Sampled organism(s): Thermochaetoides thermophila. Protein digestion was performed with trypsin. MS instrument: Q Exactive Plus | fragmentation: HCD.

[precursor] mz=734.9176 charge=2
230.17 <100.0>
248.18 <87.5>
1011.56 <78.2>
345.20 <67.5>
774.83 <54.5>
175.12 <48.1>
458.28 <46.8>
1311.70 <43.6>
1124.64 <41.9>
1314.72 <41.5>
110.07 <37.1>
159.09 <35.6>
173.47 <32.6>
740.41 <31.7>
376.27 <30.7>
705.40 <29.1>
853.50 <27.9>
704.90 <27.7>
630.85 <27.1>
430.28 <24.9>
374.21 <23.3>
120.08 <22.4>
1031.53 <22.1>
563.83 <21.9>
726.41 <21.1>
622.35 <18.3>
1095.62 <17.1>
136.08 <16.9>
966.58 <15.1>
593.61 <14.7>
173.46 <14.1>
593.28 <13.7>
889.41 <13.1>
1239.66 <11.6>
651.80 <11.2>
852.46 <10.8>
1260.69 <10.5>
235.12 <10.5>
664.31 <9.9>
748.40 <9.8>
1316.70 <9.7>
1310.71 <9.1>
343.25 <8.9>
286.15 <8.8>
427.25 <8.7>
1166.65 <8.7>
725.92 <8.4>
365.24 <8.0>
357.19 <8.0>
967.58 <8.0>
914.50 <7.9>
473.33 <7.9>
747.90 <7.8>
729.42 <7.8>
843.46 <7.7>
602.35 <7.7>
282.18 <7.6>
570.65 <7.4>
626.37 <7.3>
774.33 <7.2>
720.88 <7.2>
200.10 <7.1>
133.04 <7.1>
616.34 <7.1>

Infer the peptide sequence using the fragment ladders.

Precursor (2+) at m/z 734.9176: neutral mass 1467.821 Da.

Here is the y series, read from the C-terminus and starting from water plus a proton (19.018):
y1 175.12: +156.10 = R
y3 374.21: +199.09 = a gap that fits A + Q (order open)
y5 616.34: +242.13 = a gap that fits E + L/I (order open)
y6 729.42: +113.08 = L/I
y7 843.46: +114.04 = N
y8 914.50: +71.04 = A
y9 1011.56: +97.06 = P
y10 1124.64: +113.08 = L/I
Intact peptide (MH+) less the final y ion: 344.19 = D with the terminal +229.16

b-ion series, N-terminus onward, starting at 1.007 (a proton):
b1 345.20: +344.19 = D with the terminal +229.16
b2 458.28: +113.08 = L/I
b4 626.37: +168.09 = a gap that fits A + P (order open)
b5 740.41: +114.04 = N
b6 853.50: +113.09 = L/I
b7 966.58: +113.08 = L/I
b8 1095.62: +129.04 = a mass that would fit E
b9 1166.65: +71.03 = A
Interval from the last b ion to the full peptide (MH+ less H2O): 284.17 = a gap that fits Q + R (order open)

Across the two ladders, b 1166.65 to the complement of y 175.12: 128.07 = Q

Together the steps give (tmt)-DLPANLL[129.04 Da]AQR, with each open stretch written as its mass. Read L as L or I.

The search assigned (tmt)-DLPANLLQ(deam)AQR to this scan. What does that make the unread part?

- Q(deam): calculated 129.043, observed 129.04
Calculated mass 1467.825 Da; observed 1467.821 Da.

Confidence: confident, 99%
Fragment annotation:
m/z 175.12: y1
m/z 374.21: y3
m/z 616.34: y5
m/z 729.42: y6
m/z 843.46: y7
m/z 914.50: y8
m/z 1011.56: y9
m/z 1124.64: y10
m/z 345.20: b1
m/z 458.28: b2
m/z 626.37: b4
m/z 740.41: b5
m/z 853.50: b6
m/z 966.58: b7
m/z 1095.62: b8
m/z 1166.65: b9
m/z 286.15: y2-NH3
m/z 357.19: y3-NH3
m/z 430.28: a2
m/z 725.92: precursor-H2O++
m/z 726.41: precursor-NH3++
m/z 282.18: internal-LPA
m/z 427.25: internal-LLQ(deam)A
m/z 230.17: whole tag